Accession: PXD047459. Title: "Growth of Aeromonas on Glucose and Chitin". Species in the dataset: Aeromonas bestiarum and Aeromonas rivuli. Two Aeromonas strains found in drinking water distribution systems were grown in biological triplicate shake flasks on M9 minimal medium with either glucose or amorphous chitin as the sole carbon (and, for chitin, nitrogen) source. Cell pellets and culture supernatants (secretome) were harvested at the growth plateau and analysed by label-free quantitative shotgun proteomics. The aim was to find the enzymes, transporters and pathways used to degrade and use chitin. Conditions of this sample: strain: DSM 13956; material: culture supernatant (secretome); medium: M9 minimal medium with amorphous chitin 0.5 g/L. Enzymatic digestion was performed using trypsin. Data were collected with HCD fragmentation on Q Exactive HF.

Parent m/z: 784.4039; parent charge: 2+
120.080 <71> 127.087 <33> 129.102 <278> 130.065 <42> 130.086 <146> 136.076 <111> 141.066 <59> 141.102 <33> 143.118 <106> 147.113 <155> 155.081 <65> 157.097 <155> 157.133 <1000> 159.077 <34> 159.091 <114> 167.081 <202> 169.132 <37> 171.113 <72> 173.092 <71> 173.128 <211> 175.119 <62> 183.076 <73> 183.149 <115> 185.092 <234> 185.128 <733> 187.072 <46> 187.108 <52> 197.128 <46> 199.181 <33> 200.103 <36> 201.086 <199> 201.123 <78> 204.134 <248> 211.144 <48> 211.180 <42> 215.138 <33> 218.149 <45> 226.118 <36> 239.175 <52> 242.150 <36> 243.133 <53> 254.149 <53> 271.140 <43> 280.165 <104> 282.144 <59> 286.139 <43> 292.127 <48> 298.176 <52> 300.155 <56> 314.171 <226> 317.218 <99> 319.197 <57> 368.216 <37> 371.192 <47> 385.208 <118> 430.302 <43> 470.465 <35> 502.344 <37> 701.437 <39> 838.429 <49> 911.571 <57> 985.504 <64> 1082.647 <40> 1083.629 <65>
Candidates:
  ADVPSIFDYQLTAK 0.90
Molecular formula: C72H110N16O23
Matched intensity: 17%
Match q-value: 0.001
Residues the ladder does not order: A1-D2, P4-I6, D8-L11
Assigned peaks: 129.102 y1-18, 147.113 y1, 130.086 y1-17, 136.076 imm Y, 201.123 y2-17, 120.080 imm F, 985.504 y8, 319.197 y3, 838.429 y7, 187.072 b2, 218.149 y2, 286.139 b3, 159.077 a2
Further peaks fit a co-eluting peptide: AIEAVNGPIAQALLGK/2 at m/z 782.96, with 185.128 b2, 204.134 y2, 314.171 b3, 317.218 y3, 385.208 b4, 430.302 y4